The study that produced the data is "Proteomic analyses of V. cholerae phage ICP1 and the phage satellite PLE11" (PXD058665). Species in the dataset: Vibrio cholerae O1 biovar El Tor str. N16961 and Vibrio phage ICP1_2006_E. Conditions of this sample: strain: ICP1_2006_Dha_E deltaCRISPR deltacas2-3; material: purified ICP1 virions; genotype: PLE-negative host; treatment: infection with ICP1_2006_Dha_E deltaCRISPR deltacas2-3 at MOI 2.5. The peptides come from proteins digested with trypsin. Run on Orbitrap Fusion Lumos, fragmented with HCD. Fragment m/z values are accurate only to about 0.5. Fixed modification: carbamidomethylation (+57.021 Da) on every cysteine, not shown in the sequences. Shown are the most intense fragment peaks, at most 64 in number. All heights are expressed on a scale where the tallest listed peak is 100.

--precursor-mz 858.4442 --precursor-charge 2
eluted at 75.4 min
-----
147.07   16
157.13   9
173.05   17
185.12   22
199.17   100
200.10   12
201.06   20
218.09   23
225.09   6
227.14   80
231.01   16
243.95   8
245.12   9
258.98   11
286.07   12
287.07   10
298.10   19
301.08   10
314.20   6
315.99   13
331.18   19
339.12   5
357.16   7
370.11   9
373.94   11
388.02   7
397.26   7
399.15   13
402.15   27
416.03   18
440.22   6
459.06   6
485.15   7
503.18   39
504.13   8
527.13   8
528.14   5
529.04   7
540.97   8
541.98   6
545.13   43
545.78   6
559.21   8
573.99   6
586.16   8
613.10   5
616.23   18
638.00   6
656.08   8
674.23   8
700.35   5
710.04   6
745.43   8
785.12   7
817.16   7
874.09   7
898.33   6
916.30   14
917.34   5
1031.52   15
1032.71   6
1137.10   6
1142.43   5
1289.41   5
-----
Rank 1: ILAEDE[Methyl]DGNEITALAK (50%); alternatively ILAED[Methyl]EDGNEITALAK (20%); alternatively ILAE[Methyl]DEDGNEITALAK (15%)
Same sequence; the site is what is uncertain.
Protein match: Putative major head protein (ORF122, F1D1E5) | Observed mass: 1714.874 Da
Ion assignments for the first candidate:
mz,ion
147.07,y1
218.09,y2
331.18,y3
402.15,y4
503.18,y5
616.23,y6
916.30,y9
1031.52,y10
1289.41,y12
227.14,b2
298.10,b3
201.06,y2-NH3
314.20,y3-NH3
485.15,y5-H2O
898.33,y9-H2O
199.17,a2
399.15,a4
745.43,y7 or y14^2
504.13,y5 M+1
917.34,y9 M+1
1032.71,y10 M+1